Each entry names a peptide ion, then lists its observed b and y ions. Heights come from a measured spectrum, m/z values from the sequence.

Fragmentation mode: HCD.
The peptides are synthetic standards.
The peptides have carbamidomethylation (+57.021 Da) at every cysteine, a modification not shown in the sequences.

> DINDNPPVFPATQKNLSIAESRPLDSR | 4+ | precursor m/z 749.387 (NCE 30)
    229.118 | 11 <b2>
    262.151 | 46 <y2>
    343.161 | 7 <b3>
    415.728 | 4 <y7(2+)>
    458.188 | 7 <b4>
    572.231 | 4 <b5>
    615.826 | 3 <y11(2+)>
    661.692 | 12 <y18(3+)>
    710.715 | 11 <y19(3+)>
    729.389 | 6 <y13(2+)>
    743.738 | 1 <y20(3+)>
    776.089 | 24 <y21(3+)>
    793.436 | 3 <y14(2+)>
    808.440 | 100 <y22(3+)>
    846.454 | 3 <y23(3+)>
    907.990 | 1 <y16(2+)>
    943.508 | 1 <y17(2+)>
    992.035 | 29 <y18(2+)>
    1065.569 | 7 <y19(2+)>
    1115.103 | 3 <y20(2+)>
    1163.629 | 10 <y21(2+)>
    1212.156 | 1 <y22(2+)>

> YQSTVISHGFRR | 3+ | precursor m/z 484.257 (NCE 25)
    175.119 | 1 <y1>
    292.129 | 12 <b2>
    436.746 | 3 <y7(2+)>
    486.280 | 3 <y8(2+)>
    536.804 | 9 <y9(2+)>
    580.320 | 100 <y10(2+)>
    644.349 | 14 <y11(2+)>

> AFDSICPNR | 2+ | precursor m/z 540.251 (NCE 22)
    175.119 | 2 <y1>
    219.113 | 35 <b2>
    330.168 | 2 <y5(2+)>
    334.140 | 24 <b3>
    386.215 | 44 <y3>
    421.172 | 17 <b4>
    431.198 | 8 <y7(2+)>
    504.732 | 12 <y8(2+)>
    534.256 | 11 <b5>
    546.245 | 91 <y4>
    659.329 | 23 <y5>
    694.286 | 9 <b6>
    746.361 | 38 <y6>
    861.388 | 100 <y7>

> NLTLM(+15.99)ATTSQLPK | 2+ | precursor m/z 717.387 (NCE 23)
    147.113 | 5 <y1>
    228.134 | 59 <b2>
    244.166 | 100 <y2>
    329.182 | 33 <b3>
    357.250 | 20 <y3>
    442.266 | 9 <b4>
    485.308 | 8 <y4>
    496.758 | 15 <y9(2+)>
    553.300 | 16 <y10(2+)>
    589.301 | 20 <b5>
    603.824 | 59 <y11(2+)>
    660.339 | 21 <b6>
    673.388 | 27 <y6>
    761.386 | 8 <b7>
    774.436 | 47 <y7>
    845.473 | 70 <y8>
    862.434 | 2 <b8>
    949.466 | 2 <b9>
    992.508 | 92 <y9>
    1077.525 | 9 <b10>
    1105.592 | 60 <y10>
    1190.609 | 36 <b11>
    1206.640 | 67 <y11>

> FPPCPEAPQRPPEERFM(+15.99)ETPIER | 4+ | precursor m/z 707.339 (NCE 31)
    175.119 | 15 <y1>
    245.128 | 20 <b2>
    342.181 | 1 <b3>
    502.212 | 2 <b4>
    514.298 | 3 <y4>
    517.249 | 3 <y12(3+)>
    597.800 | 2 <y9(2+)>
    615.346 | 3 <y5>
    644.320 | 1 <y15(3+)>
    662.322 | 11 <y10(2+)>
    676.670 | 4 <y16(3+)>
    700.349 | 14 <y17(3+)>
    743.364 | 4 <y18(3+)>
    775.715 | 37 <y19(3+)>
    823.896 | 6 <y13(2+)>
    829.058 | 12 <y20(3+)>
    861.409 | 100 <y21(3+)>
    893.760 | 3 <y22(3+)>
    1163.068 | 1 <y19(2+)>
    1205.551 | 2 <b20(2+)>

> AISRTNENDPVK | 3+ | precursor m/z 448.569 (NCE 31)
    147.113 | 21 <y1>
    185.128 | 8 <b2>
    246.181 | 5 <y2>
    343.234 | 50 <y3>
    458.261 | 3 <y4>
    536.773 | 2 <y9(2+)>
    572.304 | 7 <y5>
    580.289 | 100 <y10(2+)>
    636.831 | 14 <y11(2+)>
    643.352 | 2 <b6>
    701.346 | 3 <y6>
    815.389 | 1 <y7>
    916.437 | 3 <y8>
    1001.465 | 1 <b9>

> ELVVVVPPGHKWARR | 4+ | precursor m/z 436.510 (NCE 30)
    175.119 | 20 <y1>
    243.134 | 11 <b2>
    336.526 | 5 <y8(3+)>
    342.202 | 6 <b3>
    368.877 | 64 <y9(3+)>
    401.900 | 3 <y10(3+)>
    441.271 | 8 <b4>
    455.760 | 5 <y7(2+)>
    504.286 | 56 <y8(2+)>
    514.300 | 3 <b10(2+)>
    540.339 | 6 <b5>
    552.812 | 100 <y9(2+)>
    602.346 | 27 <y10(2+)>
    651.881 | 18 <y11(2+)>
    701.415 | 3 <y12(2+)>